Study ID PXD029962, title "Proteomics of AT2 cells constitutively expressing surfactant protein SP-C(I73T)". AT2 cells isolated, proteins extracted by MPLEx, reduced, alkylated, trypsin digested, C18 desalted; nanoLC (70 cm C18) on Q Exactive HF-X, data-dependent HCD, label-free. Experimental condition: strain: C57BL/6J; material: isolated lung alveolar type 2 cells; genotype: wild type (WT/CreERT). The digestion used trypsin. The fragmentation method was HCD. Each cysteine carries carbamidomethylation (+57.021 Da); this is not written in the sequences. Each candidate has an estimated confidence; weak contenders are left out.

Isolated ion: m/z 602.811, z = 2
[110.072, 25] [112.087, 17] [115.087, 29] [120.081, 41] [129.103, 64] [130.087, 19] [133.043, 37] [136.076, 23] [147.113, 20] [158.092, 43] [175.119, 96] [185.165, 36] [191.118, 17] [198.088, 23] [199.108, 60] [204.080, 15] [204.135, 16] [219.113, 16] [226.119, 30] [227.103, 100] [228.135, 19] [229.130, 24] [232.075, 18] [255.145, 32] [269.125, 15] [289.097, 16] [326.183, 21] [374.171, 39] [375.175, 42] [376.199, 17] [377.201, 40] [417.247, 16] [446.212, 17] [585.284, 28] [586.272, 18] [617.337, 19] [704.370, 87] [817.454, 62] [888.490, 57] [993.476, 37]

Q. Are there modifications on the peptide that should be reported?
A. The answer is no.

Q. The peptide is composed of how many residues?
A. Its length is 11 residues.

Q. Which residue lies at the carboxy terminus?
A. Arginine, written R.

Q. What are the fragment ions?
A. 175.119 (y1), 617.337 (y5), 704.370 (y6), 817.454 (y7), 888.490 (y8), 158.092 (y1-NH3), 129.103 (a2), 289.097 (int. GCA), 112.087 (immonium R-NH3), 133.043 (immonium C(cam))

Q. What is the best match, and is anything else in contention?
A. {"VGCALSSNIQR": 0.99}

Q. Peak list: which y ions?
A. y1, y5, y6, y7 and y8.